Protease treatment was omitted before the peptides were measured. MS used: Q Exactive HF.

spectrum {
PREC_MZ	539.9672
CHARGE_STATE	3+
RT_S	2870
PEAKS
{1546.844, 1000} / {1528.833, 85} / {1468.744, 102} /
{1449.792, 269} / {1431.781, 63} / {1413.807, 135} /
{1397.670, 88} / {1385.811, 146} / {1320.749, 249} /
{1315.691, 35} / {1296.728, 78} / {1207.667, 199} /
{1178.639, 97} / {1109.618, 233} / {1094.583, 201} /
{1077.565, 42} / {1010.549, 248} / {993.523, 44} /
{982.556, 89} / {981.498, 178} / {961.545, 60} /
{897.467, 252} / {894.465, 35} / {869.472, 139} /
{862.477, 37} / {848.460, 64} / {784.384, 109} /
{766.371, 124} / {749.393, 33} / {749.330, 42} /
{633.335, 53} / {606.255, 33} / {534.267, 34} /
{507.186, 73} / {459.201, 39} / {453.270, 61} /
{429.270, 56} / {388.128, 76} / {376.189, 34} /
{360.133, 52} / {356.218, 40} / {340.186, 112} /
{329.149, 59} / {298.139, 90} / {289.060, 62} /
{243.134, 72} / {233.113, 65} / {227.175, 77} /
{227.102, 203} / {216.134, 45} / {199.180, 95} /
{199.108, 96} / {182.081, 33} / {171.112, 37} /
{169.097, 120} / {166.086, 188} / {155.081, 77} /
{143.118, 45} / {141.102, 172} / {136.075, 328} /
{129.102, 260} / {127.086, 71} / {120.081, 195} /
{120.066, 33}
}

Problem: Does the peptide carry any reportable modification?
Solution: Nope.

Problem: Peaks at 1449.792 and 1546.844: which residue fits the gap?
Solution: The spacing of 97.052 matches proline (P), whose residue mass is 97.053.

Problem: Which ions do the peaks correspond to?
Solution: y2+ +VD 233.11, y7+ 766.37, y8+ +K 894.47, y9+ +S 981.50, y10+ +L 1094.58, y11+ +I 1207.67, y12+ +I 1320.75, y13+ +E 1449.79, y14+ +P 1546.84, b2+ +AP 169.10, b3+ +E 298.14, y10-NH3+ 1077.57, y13-H2O+ 1431.78, y14-H2O+ 1528.83, b12-H2O+ 1296.73, a2+ 141.10, AV-CO internal 143.12, AV internal 171.11, PE-CO internal 199.11, II-CO internal 199.18, SK internal 216.13, PE internal 227.10, II internal 227.18, EI internal 243.13, PEI internal 340.19, EII internal 356.22, PEII internal 453.27, Y immonium 136.08

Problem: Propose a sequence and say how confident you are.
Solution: APEIILSKGYNKAVD 99%

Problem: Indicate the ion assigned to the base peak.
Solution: The ion observed at m/z 1546.844 is y14+. It represents the last 14 residues (PEIILSKGYNKAVD), charge 1+.

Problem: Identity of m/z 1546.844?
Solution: The peak at m/z 1546.844 is y14+: the last 14 residues (PEIILSKGYNKAVD), charge 1+.

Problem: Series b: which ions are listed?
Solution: b2 and b3.